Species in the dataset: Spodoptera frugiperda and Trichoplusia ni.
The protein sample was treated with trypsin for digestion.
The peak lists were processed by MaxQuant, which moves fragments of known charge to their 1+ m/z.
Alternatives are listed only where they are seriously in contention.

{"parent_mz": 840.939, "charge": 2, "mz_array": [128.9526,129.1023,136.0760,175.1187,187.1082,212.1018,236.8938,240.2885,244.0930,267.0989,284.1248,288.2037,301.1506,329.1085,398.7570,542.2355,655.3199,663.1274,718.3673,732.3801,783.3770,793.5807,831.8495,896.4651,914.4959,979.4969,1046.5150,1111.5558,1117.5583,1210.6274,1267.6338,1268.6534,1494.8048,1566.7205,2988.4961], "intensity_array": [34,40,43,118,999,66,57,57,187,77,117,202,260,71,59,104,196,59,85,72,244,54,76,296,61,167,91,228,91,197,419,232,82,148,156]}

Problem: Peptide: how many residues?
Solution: Length: 15 residues.

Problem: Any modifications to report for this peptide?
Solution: Modifications to report: none.

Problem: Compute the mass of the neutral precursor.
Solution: The calculation (m/z − 1.00728) × 2 returns 1679.863 Da.

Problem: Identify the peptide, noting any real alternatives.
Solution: FQEHLQLTNVGINPA - firm, 99%

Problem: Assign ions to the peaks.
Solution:
ion	m/z
y2	187.1082
int. NP	212.1018
y3-NH3	284.1248
y3	301.1506
b4	542.2355
b5	655.3199
b6	783.3770
b7	896.4651
b8-H2O	979.4969
b9	1111.5558
b10	1210.6274
b11	1267.6338

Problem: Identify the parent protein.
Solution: Clathrin heavy chain (LOC118274453, A0A9R0EXF0, Spodoptera frugiperda), residues 9 to 23; the same sequence is also encoded elsewhere (other genes: 1).

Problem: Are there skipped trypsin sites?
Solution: No site was missed.

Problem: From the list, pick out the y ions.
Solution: y2 and y3.